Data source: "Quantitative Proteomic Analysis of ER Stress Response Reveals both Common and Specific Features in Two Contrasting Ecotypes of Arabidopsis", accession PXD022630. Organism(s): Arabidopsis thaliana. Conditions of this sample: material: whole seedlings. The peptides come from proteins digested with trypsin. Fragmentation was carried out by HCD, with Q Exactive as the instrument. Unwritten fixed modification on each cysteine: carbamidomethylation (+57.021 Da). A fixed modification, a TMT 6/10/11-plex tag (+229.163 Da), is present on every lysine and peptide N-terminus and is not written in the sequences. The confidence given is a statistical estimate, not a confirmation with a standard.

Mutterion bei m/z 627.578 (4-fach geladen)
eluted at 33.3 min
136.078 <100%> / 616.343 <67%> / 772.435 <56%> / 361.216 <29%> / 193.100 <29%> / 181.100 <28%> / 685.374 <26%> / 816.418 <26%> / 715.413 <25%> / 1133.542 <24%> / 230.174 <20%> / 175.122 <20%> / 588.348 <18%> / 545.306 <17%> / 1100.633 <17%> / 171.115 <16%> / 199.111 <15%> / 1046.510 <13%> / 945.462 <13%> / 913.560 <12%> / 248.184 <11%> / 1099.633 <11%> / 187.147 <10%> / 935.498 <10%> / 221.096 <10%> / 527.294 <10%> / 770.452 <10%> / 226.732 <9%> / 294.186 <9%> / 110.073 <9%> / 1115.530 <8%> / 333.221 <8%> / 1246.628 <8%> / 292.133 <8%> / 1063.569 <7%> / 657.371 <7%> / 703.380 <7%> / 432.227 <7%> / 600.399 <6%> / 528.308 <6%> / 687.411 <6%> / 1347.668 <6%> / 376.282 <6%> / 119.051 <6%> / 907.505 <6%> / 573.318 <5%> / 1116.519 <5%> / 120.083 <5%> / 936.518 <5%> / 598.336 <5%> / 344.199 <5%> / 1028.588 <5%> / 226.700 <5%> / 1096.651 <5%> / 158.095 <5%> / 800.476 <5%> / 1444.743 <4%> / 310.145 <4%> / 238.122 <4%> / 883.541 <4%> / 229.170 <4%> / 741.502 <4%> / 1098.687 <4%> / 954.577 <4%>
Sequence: unassigned